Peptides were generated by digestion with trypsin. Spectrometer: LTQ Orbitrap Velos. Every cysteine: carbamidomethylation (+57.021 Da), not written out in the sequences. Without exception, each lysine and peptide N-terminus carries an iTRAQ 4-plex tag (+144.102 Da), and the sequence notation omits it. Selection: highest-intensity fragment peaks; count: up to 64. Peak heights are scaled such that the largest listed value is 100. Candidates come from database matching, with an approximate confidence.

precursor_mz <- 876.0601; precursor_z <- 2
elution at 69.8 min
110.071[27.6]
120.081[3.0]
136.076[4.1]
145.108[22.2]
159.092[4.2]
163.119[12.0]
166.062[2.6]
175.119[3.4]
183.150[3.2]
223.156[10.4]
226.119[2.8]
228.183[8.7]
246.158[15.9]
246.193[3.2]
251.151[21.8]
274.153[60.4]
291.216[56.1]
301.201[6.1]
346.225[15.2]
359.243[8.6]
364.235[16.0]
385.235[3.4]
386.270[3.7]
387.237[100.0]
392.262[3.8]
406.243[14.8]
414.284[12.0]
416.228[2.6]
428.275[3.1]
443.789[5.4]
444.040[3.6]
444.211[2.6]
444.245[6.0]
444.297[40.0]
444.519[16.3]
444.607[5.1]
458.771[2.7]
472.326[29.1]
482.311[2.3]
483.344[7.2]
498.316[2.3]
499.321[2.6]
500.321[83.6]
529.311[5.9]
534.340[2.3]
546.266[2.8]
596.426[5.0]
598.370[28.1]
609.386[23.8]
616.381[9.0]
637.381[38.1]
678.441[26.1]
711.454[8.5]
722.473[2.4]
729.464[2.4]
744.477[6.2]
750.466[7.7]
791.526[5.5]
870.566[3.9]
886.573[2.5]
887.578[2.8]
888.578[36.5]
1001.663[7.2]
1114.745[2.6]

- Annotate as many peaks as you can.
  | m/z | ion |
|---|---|
| 110.071 | H immonium |
| 145.108 | whole tag |
| 223.156 | internal IH-CO |
| 246.158 | a1 |
| 251.151 | internal IH |
| 274.153 | b1 |
| 291.216 | y1 |
| 359.243 | a2 |
| 364.235 | internal LIH |
| 387.237 | b2 |
| 406.243 | y2 |
| 472.326 | a3 |
| 482.311 | b3-H2O |
| 483.344 | internal PIK |
| 500.321 | b3 |
| 596.426 | internal LPIK |
| 598.370 | internal PIKD |
| 609.386 | a4 |
| 637.381 | b4 |
| 678.441 | y3 |
| 722.473 | a5 |
| 750.466 | b5 |
| 791.526 | y4 |
| 870.566 | y5-H2O |
| 888.578 | y5 |
| 1001.663 | y6 |
| 1114.745 | y7 |

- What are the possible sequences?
  ELIHLLPIKDK 99%